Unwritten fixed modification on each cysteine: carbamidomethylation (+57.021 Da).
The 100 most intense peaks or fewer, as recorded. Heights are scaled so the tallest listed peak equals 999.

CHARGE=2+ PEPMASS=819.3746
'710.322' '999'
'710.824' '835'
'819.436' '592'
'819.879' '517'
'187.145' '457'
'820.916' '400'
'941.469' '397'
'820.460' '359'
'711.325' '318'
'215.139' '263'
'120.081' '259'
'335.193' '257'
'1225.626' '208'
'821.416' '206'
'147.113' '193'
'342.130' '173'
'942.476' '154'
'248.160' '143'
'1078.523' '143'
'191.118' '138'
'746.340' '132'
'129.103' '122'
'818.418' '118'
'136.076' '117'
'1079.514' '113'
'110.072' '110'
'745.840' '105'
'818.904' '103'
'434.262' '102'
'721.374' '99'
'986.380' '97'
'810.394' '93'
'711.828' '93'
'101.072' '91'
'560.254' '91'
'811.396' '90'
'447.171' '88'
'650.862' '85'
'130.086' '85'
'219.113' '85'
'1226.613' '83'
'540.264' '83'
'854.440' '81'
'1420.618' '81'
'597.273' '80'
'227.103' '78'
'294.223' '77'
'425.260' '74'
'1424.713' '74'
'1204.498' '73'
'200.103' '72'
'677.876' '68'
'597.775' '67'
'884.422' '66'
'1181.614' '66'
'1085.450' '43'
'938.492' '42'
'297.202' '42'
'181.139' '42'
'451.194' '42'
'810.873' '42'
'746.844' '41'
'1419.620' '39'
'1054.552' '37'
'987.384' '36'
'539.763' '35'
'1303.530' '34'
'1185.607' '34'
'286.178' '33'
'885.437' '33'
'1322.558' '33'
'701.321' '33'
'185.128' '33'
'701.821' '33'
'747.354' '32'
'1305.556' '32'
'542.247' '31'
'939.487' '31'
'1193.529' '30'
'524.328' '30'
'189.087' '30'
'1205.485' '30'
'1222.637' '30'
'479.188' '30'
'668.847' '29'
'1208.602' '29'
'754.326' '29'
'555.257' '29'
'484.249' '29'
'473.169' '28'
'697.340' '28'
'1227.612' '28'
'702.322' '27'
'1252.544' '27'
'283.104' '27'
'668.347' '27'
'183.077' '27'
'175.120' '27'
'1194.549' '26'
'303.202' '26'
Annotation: H immonium (110.072), F immonium (120.081), y(1)-H2O (129.103), y(1)-NH3 (130.086), Y immonium (136.076), y(1) (147.113), ST internal (189.087), a(2) (191.118), b(2) (219.113), PE internal (227.103), y(2) (248.160), y(3) (335.193), PED internal (342.130), y(4) (434.262), PEDH internal (479.188), y(10)++ (539.763), y(11)++ (597.273), y(11)++ isotope (597.775), y(13)-H2O++ (701.321), y(13)-H2O++ isotope (701.821), y(13)-H2O++ 2nd isotope (702.322), y(13)++ (710.322), y(13)++ isotope (710.824), y(13)++ 2nd isotope (711.325), y(13)++ 3rd isotope (711.828), y(7) (721.374), y(14)++ (745.840), y(14)++ isotope (746.340), y(14)++ 2nd isotope (746.844), b(7) (754.326), precursor-NH3++ (810.873), y(8) (884.422), y(9) (941.469), y(9) isotope (942.476), y(10) (1078.523), y(11) (1193.529), b(11) (1204.498), y(12)-NH3 (1305.556), y(13) (1419.620)
Match: FAPEDHGYGTEVSTK, 99%
Elemental formula: C72H104N18O26
Monoisotopic mass: 1636.7369 Da
Matched intensity: 50%
Protein match: ATP-dependent DNA/RNA helicase DHX36 (DHX36, Q9H2U1)
Location: 117-131
Species: Homo sapiens
Precursor neutral mass: 1636.735 Da

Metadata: In terms of species, the sample is from Homo sapiens. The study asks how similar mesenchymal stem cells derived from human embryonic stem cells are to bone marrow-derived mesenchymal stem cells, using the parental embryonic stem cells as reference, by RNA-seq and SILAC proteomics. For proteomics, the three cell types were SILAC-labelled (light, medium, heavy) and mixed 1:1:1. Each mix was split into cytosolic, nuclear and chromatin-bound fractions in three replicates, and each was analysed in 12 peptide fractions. Sample details: material: cultured cells; method: SILAC triplex (light, medium, heavy), Q Exactive HCD DDA; mixed cell types: embryonic stem cells, embryonic stem cell-derived MSC, bone marrow-derived MSC; extract: chromatin-bound protein fraction; fraction: 2. Method used for fragmentation: HCD.